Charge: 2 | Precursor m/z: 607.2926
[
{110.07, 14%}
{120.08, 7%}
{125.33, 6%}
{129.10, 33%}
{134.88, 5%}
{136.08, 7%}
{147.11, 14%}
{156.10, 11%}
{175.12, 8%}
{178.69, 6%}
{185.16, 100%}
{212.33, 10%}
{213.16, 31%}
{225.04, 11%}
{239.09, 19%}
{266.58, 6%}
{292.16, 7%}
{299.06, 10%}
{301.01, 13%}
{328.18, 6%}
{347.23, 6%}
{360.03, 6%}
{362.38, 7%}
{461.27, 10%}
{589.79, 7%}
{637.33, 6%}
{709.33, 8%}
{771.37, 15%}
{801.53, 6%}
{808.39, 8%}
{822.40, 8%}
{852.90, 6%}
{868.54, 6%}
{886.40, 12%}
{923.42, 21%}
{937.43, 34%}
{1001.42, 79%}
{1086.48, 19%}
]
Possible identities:
1) LVDDYM[Oxidation]NK[Lactyl]K, fairly confident
Share of listed intensity explained: 60%
Precursor neutral mass: 1212.571 Da
Peak identities:
mz,ion
147.11,y1
347.23,y2
461.27,y3
771.37,y5
886.40,y6
1001.42,y7
213.16,b2
328.18,b3
129.10,y1-H2O
822.40,y6-CH4SO
937.43,y7-CH4SO
185.16,a2
136.08,immonium Y

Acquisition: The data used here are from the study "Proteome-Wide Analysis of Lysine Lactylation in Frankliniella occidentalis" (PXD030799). The sample originates from Frankliniella sp. BIOUG14947-G11. Digestion of the proteins employed trypsin. Instrument: Q Exactive HF; fragmentation: HCD.